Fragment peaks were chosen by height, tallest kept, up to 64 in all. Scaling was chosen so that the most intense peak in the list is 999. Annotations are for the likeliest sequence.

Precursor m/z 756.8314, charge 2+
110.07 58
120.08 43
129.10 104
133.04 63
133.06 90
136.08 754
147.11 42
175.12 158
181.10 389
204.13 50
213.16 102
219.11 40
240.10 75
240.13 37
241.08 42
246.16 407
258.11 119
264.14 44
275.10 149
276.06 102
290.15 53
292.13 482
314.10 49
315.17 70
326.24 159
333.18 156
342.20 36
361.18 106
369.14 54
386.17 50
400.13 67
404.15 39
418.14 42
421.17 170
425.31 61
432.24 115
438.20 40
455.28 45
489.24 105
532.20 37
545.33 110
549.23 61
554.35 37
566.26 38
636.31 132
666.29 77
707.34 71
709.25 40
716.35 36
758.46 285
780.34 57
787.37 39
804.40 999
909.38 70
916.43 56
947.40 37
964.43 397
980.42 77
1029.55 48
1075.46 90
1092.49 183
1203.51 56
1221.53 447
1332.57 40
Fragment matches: 175.12 is y1 +R; 246.16 is y2 +A; 361.18 is y3 +D; 489.24 is y4 +Q; 636.31 is y5 +F; 707.34 is y6 +A; 804.40 is y7 +P; 964.43 is y8 +C[+57.0215]; 1092.49 is y9 +Q; 1221.53 is y10 +E; 292.13 is b2 +YQ; 421.17 is b3 +E; 549.23 is b4 +Q; 709.25 is b5 +C[+57.0215]; 787.37 is y7-17; 947.40 is y8-17; 1075.46 is y9-17; 1203.51 is y10-18; 1332.57 is y11-17; 666.29 is y11-18^2; 275.10 is b2-17; 404.15 is b3-17; 532.20 is b4-17; 264.14 is a2; 219.11 is int AF; 240.10 is int QE-18; 258.11 is int QE; 386.17 is int QEQ; 400.13 is int EQC[+57.0215]-18; 418.14 is int EQC[+57.0215]; 120.08 is immonium F; 133.04 is immonium C(cam); 136.08 is immonium Y
Assignment: YQEQC[+57.0215]PAFQDAR
Match probability: 99%
Explained intensity: 68% | Bonds covered: 10 of 11 | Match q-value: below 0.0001 | Protein: Soluble NSF attachment protein (A0A7M7QDW3) | Location: 225-236 | Taxon: Nasonia vitripennis | Order not shown by the fragments: Y1-Q2

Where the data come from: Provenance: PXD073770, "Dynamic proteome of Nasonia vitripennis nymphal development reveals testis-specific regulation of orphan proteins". Sample species: Nasonia vitripennis. Proteins were digested with trypsin. Spectra from Q Exactive HF.